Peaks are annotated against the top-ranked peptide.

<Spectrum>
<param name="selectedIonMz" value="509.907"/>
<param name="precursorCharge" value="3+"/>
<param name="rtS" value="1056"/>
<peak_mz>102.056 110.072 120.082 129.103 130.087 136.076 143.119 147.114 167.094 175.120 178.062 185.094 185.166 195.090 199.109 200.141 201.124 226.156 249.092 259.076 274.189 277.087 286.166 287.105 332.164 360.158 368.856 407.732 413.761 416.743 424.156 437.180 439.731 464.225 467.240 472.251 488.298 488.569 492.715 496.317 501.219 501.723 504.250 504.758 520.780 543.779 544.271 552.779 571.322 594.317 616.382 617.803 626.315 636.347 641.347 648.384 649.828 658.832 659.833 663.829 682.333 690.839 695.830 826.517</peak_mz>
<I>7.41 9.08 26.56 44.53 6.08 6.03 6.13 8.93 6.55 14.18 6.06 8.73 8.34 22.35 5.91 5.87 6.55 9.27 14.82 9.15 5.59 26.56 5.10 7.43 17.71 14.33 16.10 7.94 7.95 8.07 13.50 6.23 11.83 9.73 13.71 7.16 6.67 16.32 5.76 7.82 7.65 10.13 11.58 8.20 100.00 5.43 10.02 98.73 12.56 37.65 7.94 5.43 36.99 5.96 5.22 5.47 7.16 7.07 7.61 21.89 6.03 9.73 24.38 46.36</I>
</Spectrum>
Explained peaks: 175.12 is y1 +R; 439.73 is y7 2+; 504.25 is y8 2+ +E; 552.78 is y9 2+ +P; 368.86 is y9 3+; 626.32 is y10 2+ +F; 690.84 is y11 2+ +E; 277.09 is b2 +M(ox)E; 424.16 is b3 +F; 407.73 is y7-CH4SO 2+; 472.25 is y8-CH4SO 2+; 520.78 is y9-CH4SO 2+; 543.78 is y9-H2O 2+; 544.27 is y9-NH3 2+; 594.32 is y10-CH4SO 2+; 617.80 is y10-NH3 2+; 658.83 is y11-CH4SO 2+; 259.08 is b2-H2O; 360.16 is b3-CH4SO; 249.09 is a2; 488.57 is prec-CH4SO 3+; 102.06 is E immonium; 120.08 is F immonium
ID: M(ox)EFPELTEM(ox)GRR, probability 99%
Molecular formula: C63H102N18O22S2; Theoretical neutral mass: 1526.6857 Da; Backbone bonds with an ion: 6 of 11; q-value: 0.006; Measured neutral mass: 1526.699 Da; Residues the ladder does not order: L6-R11

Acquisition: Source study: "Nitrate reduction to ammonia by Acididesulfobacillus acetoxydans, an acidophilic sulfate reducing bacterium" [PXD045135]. Taxon: Acididesulfobacillus acetoxydans. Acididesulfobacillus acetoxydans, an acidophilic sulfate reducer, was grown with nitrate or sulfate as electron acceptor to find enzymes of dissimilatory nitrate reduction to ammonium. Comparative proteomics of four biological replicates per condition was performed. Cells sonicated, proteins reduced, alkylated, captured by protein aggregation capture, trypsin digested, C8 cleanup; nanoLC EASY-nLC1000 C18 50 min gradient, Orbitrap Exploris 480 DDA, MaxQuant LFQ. The peptides come from proteins digested with trypsin. Fragment spectra were generated by HCD and measured on Orbitrap Exploris 480.